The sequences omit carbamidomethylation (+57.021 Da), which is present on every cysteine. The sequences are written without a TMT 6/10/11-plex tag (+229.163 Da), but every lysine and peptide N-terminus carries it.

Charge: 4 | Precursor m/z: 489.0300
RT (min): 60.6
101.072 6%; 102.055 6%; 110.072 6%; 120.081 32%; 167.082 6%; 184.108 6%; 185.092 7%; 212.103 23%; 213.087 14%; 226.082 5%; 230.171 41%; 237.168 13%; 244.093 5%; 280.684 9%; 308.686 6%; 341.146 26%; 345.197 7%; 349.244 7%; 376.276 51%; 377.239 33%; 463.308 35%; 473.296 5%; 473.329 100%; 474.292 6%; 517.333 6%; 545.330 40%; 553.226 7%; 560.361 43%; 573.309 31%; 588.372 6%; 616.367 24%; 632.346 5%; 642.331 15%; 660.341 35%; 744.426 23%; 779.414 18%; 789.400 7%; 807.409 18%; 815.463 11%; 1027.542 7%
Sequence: FPAAQAPDPNEIPK (99%)
PTMs: only the fixed ones; Mass error: +6.9 ppm; Bond coverage: 9 of 13; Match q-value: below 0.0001; Source protein: Actin-binding LIM protein 1 (Ablim1, Q8K4G5); Neutral mass: 1952.091 Da
Peak assignments:
376.276: y1
473.329: y2
237.168: y2²⁺
377.239: b1
474.292: b2
545.330: b3
616.367: b4
744.426: b5
815.463: b6
1027.542: b8
349.244: a1
517.333: a3
588.372: a4
184.108: int. PN-CO
185.092: int. PD-CO
212.103: int. PN
213.087: int. PD
226.082: int. NE-H2O
244.093: int. NE
341.146: int. PNE
553.226: int. PDPNE
101.072: immonium Q
102.055: immonium E
120.081: immonium F
230.171: whole tag

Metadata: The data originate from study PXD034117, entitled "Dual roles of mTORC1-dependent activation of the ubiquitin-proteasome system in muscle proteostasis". Source species: Mus musculus. Digestion protease: trypsin. Data acquired on Q Exactive HF.